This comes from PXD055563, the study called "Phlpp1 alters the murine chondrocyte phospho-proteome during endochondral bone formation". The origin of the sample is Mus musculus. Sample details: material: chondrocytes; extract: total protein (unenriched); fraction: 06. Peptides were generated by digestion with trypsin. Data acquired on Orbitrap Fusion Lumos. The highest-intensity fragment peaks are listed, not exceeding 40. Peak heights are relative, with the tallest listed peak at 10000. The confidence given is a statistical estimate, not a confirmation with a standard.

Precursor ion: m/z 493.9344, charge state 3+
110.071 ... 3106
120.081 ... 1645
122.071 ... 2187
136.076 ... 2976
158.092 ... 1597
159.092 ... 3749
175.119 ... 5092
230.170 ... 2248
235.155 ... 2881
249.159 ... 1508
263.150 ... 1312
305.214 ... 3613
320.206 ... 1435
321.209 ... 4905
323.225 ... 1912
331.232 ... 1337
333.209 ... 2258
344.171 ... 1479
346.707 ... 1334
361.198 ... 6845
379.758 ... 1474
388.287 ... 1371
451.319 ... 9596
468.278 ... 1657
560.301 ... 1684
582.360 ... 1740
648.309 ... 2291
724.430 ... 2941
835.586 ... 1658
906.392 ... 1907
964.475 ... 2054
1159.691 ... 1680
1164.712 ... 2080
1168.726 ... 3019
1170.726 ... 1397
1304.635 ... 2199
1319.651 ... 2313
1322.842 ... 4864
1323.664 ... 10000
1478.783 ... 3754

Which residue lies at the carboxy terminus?
The residue is arginine (R).

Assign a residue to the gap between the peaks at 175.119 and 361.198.
The gap is 186.079, which matches tryptophan (W), residue mass 186.079.

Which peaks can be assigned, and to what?
y1-NH3 at 158.09, imm. W at 159.09, y1 at 175.12, intact tag at 305.21, y2-NH3 at 344.17, y2 at 361.20, b7++ at 560.30, y5 at 648.31, y7 at 906.39

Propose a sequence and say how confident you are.
[TMTpro]-LREESAEWR (prob. 0.99)

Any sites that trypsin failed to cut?
It contains 1, located after R2.

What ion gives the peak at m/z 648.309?
The ion at m/z 648.309 is y5, corresponding to the last 5 residues (SAEWR), charge 1+.

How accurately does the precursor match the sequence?
From the calculated m/z, 493.9340, an error of +0.8 ppm follows.

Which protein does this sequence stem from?
Cytospin-A (Specc1l, Q2KN98), residues 740 to 748.